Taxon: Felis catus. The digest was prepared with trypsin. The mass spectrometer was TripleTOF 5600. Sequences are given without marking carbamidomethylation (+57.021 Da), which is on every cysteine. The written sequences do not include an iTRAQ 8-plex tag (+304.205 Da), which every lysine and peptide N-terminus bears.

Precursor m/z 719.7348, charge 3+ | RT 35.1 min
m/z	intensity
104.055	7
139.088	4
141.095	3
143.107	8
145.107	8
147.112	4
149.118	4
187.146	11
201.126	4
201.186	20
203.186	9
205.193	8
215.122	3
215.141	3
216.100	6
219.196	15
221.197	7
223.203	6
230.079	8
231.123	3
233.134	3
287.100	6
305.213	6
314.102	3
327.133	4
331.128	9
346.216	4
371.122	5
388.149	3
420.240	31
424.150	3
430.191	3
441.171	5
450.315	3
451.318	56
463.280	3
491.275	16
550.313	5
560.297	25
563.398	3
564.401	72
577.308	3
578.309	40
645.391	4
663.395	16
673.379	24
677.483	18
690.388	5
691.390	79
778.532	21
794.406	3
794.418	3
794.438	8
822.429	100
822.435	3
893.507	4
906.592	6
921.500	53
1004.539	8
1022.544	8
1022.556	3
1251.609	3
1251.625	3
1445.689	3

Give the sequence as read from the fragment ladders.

The precursor is at m/z 719.7348, its charge is 3+, and its neutral mass is 2156.183 Da.

Reading from the C-terminal end, the y series starts at water plus a proton (19.018):
y1 451.318: +432.300 = K(+304.21)
y2 564.401: +113.083 = L/I
y3 677.483: +113.082 = L/I
y4 778.532: +101.049 = T
y 906.592: +128.060 = maybe Q, or A + G; order not shown
Interval from the last y ion to the full peptide (MH+): 1250.60 = an unassigned stretch

Start at 1.007 (a proton) and follow the b series from the N-terminus:
b1 420.240: +419.233 = D with the terminal +304.21
b2 491.275: +71.035 = A
b3 578.309: +87.034 = S
b4 691.390: +113.081 = L/I
b5 822.435: +131.045 = M
b6 921.500: +99.065 = V
b7 1022.544: +101.044 = T
b9 1251.625: +229.081 = maybe D + N; order not shown

Combined: DASLMVT(229.081 Da)(128.060 Da)TLLK. These steps give only the mass of each gap. Read L as L or I.

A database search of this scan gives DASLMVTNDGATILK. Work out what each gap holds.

229.081 Da is ND, whose residues add up to 229.070.
128.060 Da is GA, whose residues add up to 128.059.
Whole peptide: calculated 2156.197 Da, measured 2156.183.

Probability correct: 99%
Labelled peaks: 691.390 (b4+), 564.401 (y2+), 451.318 (y1+), 921.500 (b6+), 578.309 (b3+), 420.240 (b1+), 560.297 (b3-H2O+), 673.379 (b4-H2O+), 778.532 (y4+), 677.483 (y3+), 663.395 (a4+), 491.275 (b2+), 1022.544 (b7+), 1004.539 (b7-H2O+), 794.438 (a5+), 104.055 (imm M), 305.213 (cleaved tag), 906.592 (y6+), 287.100 (NDG internal), 550.313 (a3+), 893.507 (a6+), 1251.625 (b9+), 463.280 (a2+), 430.191 (VTND internal), 822.435 (b5+)